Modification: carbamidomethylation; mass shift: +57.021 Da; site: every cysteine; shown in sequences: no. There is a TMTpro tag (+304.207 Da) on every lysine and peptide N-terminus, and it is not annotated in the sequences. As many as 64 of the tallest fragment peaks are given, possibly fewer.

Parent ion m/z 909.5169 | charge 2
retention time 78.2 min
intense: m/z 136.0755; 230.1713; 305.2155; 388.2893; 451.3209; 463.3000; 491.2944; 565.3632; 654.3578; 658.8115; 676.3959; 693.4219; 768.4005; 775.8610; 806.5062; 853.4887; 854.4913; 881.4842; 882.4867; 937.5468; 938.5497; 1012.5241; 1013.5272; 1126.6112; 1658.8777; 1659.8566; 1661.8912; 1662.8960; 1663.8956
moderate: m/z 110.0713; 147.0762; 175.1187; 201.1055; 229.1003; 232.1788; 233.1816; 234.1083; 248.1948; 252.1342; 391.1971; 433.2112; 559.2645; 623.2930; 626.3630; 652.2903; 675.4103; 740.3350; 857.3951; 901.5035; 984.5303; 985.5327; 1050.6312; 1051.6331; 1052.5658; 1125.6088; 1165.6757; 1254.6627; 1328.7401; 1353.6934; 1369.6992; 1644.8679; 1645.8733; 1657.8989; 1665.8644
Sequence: WYNLMIQNK, near certain, 99%
Modifications: only the fixed ones
Precursor mass error: +2.1 ppm
What each peak is: 451.3209 y1; 565.3632 y2; 693.4219 y3; 806.5062 y4; 937.5468 y5; 1050.6312 y6; 491.2944 b1; 654.3578 b2; 768.4005 b3; 881.4842 b4; 1012.5241 b5; 1125.6088 b6; 675.4103 y3-H2O; 676.3959 y3-NH3; 463.3000 a1; 626.3630 a2; 853.4887 a4; 984.5303 a5; 391.1971 internal-YNL; 136.0755 immonium Y; 305.2155 whole tag; 854.4913 a4 isotope; 882.4867 b4 isotope; 938.5497 y5 isotope

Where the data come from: The biological source of the sample is Homo sapiens. Recorded for this sample: material: cells. Protein digestion was performed with trypsin. Peptides were fragmented with HCD.